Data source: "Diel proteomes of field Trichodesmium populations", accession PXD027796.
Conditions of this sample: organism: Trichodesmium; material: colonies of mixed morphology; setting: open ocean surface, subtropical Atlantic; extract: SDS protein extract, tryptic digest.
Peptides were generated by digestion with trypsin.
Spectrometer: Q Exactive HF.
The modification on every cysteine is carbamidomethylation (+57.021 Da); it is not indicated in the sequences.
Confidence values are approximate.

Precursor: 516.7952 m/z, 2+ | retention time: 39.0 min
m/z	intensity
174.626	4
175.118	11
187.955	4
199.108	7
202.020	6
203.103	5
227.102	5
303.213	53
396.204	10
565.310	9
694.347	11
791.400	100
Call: LKPEFDKR (prob. 99%)
Chemical formula: C47H77N13O13; Calculated monoisotopic mass: 1031.5764 Da; Share of listed intensity explained: 91%; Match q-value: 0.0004; Neutral mass: 1031.576 Da; Order not fixed by the main ion series: L1-K2, F5-D6
Fragment assignments:
175.12 → y1
199.11 → internal PE-CO
227.10 → internal PE
303.21 → y2
396.20 → y6 2+
565.31 → y4
694.35 → y5
791.40 → y6